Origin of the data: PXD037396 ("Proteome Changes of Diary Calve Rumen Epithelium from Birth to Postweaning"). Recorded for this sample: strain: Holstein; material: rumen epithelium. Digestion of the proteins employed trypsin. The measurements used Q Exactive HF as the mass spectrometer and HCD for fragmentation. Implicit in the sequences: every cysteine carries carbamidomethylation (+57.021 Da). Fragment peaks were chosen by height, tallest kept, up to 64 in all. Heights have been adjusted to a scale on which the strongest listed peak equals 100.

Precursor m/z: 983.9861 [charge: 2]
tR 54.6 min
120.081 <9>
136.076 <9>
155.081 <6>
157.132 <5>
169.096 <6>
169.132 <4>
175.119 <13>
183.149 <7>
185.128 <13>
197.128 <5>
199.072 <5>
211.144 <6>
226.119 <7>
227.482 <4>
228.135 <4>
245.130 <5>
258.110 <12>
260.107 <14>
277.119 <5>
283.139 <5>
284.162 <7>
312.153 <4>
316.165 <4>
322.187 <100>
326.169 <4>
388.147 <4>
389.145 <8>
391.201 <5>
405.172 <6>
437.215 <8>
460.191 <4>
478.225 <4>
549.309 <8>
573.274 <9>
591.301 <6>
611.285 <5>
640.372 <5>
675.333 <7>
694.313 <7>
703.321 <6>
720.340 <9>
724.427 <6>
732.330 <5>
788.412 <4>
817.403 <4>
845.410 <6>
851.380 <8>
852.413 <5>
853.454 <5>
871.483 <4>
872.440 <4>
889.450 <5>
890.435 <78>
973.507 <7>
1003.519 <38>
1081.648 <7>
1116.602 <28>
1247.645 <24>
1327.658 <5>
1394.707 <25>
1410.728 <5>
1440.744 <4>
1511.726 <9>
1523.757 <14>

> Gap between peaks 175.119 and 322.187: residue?
The difference is 147.068, which corresponds to phenylalanine (F), residue mass 147.068.

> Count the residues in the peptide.
A total of 17 residues.

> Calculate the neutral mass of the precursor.
1965.958 Da, where the mass equals 2 times (m/z − 1.00728).

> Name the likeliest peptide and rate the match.
#1 LAMQEFMILPVGAEN[Deamidated]FR (confidence 0.99)

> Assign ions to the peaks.
322.187 y2, 890.435 y8, 1003.519 y9, 1116.602 y10, 1394.707 y12, 1247.645 y11, 1523.757 y13, 260.107 internal MQ, 185.128 b2, 175.119 y1, 258.110 internal QE, 120.081 F immonium, 720.340 b6, 573.274 b5, 851.380 b7, 437.215 y3, 694.313 y6, 183.149 internal LP-CO, 211.144 internal LP, 197.128 internal PV, 157.132 a2, 277.119 internal EF, 245.130 internal MI, 316.165 b3, 169.132 internal PV-CO, 228.135 internal VGA, 817.403 y14-H2O++

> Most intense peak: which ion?
The identity of the m/z 322.187 peak is y2: the last 2 residues (FR), charge 1+.

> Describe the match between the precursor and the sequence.
The error is -5.9 ppm relative to the theoretical m/z of 983.9919.

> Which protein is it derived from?
Alpha-enolase (ENO1, Q9XSJ4), residues 163 to 179.